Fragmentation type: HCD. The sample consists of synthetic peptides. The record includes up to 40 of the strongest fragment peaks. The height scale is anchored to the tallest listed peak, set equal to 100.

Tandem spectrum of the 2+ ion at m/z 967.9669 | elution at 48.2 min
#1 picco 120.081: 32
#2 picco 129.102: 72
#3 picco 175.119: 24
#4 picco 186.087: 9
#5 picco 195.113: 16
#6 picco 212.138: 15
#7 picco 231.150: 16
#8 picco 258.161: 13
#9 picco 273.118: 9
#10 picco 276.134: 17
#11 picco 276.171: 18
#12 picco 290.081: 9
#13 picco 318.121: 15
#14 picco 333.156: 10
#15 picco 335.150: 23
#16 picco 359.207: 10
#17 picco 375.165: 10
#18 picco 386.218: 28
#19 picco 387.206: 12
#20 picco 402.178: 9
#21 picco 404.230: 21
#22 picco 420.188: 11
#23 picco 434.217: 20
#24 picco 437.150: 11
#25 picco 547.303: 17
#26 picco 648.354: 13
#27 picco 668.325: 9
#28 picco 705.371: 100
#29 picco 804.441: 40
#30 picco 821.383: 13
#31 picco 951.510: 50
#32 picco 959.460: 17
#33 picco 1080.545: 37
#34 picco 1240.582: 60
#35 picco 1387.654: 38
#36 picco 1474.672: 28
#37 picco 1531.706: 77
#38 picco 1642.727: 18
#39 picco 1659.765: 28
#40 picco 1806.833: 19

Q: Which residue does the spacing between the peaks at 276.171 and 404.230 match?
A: The gap amounts to 128.059; the matching residue is glutamine (Q) at residue mass 128.059.

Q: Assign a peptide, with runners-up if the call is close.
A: KFQGSFC[Carbamidomethyl]EFVGTLVC[Carbamidomethyl]R
Confidence in the match: confident, 99%

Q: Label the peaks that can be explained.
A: 705.371: y6 | 1531.706: y13 | 1240.582: y10 | 951.510: y8 | 804.441: y7 | 1387.654: y11 | 1080.545: y9 | 120.081: Imm-F | 386.218: b3-H2O | 1659.765: y14 | 1474.672: y12 | 175.119: y1 | 335.150: y2 | 404.230: b3 | 434.217: y3 | 1806.833: y15 | 276.171: b2 | 1642.727: y14-NH3 | 959.460: precursor-NH3^2 | 276.134: int. FQ | 547.303: y4 | 318.121: y2-NH3 | 821.383: y14-H2O^2 | 258.161: b2-H2O | 648.354: y5 | 387.206: b3-NH3 | 420.188: int. FQGS | 437.150: int. FC[Carbamidomethyl]E | 333.156: int. FQG | 273.118: int. QGS | 290.081: int. C[Carbamidomethyl]E | 186.087: int. QG

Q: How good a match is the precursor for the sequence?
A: From the calculated m/z, 967.9662, an error of +0.7 ppm follows.

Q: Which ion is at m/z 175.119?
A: It is y1 at m/z 175.119: the last residue (R), charge 1+.

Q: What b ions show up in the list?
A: b2 and b3.